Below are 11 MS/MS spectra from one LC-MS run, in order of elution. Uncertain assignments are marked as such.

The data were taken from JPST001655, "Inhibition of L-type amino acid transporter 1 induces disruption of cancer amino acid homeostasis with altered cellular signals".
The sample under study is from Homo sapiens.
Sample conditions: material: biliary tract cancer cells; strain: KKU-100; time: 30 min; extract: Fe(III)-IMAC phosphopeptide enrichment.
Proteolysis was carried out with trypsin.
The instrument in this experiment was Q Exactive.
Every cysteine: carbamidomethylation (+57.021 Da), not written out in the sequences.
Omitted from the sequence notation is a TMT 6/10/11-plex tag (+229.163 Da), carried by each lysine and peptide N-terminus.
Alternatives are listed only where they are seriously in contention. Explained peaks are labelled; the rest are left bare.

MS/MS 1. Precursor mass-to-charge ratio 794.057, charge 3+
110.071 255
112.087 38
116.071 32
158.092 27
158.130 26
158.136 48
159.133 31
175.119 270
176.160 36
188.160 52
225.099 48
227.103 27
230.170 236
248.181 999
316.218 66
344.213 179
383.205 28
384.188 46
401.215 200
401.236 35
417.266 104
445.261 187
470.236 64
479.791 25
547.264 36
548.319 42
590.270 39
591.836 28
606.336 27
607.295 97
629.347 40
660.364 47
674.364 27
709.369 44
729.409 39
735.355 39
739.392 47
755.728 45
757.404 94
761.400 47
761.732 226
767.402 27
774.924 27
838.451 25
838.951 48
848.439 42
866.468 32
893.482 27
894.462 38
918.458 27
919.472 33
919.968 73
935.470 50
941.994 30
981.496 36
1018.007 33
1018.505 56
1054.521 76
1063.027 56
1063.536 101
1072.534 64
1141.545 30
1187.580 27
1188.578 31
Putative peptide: no confident match

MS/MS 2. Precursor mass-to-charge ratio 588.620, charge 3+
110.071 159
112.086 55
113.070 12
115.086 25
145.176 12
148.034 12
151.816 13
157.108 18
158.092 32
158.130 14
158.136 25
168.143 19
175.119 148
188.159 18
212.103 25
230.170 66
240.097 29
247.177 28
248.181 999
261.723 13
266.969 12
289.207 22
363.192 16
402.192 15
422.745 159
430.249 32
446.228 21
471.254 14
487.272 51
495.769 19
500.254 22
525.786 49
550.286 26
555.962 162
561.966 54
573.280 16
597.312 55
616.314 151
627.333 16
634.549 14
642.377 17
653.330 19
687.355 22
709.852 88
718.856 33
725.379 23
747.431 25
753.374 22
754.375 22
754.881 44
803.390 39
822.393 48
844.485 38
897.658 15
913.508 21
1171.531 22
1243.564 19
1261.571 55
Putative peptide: no peptide assigned

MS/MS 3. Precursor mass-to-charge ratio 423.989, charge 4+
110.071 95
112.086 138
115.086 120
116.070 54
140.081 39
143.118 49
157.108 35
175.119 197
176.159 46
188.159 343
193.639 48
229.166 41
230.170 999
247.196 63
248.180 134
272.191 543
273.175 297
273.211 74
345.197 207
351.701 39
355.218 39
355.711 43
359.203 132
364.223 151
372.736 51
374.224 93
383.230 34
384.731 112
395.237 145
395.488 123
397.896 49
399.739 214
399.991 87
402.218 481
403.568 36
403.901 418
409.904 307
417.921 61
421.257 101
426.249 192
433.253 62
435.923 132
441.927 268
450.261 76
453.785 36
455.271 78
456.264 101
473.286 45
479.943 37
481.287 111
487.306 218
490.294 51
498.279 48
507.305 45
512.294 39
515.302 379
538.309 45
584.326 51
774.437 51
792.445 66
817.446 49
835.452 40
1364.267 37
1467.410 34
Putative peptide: no peptide assigned

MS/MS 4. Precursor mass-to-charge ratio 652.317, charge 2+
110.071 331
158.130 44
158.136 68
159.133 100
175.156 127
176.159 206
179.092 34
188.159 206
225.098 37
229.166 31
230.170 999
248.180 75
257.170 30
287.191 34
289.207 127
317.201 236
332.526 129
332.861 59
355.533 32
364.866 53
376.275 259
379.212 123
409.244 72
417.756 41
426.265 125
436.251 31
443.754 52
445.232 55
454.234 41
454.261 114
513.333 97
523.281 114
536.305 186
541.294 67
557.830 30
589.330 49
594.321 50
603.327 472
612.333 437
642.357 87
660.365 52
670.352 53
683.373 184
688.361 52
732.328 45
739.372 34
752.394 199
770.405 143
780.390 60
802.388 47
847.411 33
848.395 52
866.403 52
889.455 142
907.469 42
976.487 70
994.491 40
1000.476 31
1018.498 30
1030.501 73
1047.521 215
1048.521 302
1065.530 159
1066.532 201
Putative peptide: no reliable match

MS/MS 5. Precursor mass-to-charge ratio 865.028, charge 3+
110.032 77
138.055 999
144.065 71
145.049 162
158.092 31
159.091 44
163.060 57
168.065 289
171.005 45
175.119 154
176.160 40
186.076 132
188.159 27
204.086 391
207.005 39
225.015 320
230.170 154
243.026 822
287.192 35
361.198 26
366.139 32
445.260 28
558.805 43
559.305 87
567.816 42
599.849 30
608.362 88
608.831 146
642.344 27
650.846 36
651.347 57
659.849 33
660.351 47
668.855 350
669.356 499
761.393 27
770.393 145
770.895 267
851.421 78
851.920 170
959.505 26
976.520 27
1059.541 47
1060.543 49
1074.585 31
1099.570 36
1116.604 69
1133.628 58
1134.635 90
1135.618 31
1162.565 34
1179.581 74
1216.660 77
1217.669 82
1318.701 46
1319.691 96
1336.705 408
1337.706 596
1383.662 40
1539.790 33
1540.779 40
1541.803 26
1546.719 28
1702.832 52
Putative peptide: unknown

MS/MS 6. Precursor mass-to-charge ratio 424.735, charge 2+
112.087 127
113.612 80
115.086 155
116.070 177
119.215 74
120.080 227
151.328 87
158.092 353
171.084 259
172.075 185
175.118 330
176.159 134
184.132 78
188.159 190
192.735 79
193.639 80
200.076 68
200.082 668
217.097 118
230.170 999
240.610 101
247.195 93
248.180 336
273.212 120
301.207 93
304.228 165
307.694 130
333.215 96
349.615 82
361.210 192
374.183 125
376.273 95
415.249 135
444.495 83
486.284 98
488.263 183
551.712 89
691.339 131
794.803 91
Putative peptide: unidentified

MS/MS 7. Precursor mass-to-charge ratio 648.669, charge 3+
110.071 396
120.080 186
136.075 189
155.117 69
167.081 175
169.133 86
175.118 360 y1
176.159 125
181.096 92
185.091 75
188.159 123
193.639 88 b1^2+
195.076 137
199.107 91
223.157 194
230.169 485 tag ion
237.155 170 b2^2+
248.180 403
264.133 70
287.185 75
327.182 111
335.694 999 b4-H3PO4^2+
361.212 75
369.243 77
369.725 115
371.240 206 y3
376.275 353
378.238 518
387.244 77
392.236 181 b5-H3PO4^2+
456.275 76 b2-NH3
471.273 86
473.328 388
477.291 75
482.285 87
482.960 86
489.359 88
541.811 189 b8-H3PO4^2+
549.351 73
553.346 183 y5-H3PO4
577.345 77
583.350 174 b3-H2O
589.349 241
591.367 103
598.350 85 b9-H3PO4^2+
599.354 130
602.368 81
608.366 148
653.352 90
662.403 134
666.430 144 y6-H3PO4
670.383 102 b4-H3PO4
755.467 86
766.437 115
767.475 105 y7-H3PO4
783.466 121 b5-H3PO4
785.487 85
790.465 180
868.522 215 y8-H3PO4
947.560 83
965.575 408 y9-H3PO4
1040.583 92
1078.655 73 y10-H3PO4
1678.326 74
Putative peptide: RSQS[Phospho]LPTTLLS[Phospho]PVR (95%)
Modified residues: phosphorylation on S4 and phosphorylation on S11
Molecular formula: C75[13C]4H141N22[15N]O29P2

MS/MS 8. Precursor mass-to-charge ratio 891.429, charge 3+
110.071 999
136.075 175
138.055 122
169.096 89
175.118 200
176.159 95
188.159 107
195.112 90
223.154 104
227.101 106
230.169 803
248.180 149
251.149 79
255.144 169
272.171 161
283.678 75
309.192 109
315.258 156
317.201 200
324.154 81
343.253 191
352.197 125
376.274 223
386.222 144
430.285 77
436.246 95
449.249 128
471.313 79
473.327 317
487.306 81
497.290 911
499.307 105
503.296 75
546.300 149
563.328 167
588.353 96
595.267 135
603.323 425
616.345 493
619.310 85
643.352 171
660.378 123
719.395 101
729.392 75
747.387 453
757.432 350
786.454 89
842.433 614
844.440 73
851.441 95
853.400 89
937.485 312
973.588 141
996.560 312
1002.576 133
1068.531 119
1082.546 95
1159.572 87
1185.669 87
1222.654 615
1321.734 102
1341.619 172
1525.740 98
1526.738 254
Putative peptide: no reliable match

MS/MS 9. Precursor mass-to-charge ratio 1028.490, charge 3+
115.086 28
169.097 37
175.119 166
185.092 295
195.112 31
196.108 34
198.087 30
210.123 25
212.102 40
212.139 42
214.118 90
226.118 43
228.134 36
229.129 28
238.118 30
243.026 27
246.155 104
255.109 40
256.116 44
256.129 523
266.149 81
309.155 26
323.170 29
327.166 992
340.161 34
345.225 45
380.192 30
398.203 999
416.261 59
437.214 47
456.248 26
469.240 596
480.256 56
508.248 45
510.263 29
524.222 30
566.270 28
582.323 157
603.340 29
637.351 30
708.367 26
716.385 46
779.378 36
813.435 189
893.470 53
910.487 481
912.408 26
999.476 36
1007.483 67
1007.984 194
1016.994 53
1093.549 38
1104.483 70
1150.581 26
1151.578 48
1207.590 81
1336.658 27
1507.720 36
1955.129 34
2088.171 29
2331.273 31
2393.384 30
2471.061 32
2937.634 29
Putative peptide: no peptide assigned

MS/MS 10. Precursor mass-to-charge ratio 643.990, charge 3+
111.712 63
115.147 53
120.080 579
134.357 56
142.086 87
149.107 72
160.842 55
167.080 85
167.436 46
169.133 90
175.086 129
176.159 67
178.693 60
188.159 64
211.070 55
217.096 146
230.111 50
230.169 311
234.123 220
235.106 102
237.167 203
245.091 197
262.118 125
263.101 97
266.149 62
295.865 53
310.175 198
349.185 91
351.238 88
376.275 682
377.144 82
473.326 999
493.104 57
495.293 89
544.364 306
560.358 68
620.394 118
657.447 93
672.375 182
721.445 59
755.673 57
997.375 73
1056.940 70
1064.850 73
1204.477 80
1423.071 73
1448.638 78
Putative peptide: not identified

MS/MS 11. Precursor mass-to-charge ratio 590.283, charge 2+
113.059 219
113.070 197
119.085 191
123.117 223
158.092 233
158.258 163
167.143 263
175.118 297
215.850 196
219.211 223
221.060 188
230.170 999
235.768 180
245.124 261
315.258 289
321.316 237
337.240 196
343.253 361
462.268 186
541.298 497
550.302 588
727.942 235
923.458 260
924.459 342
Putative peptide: unidentified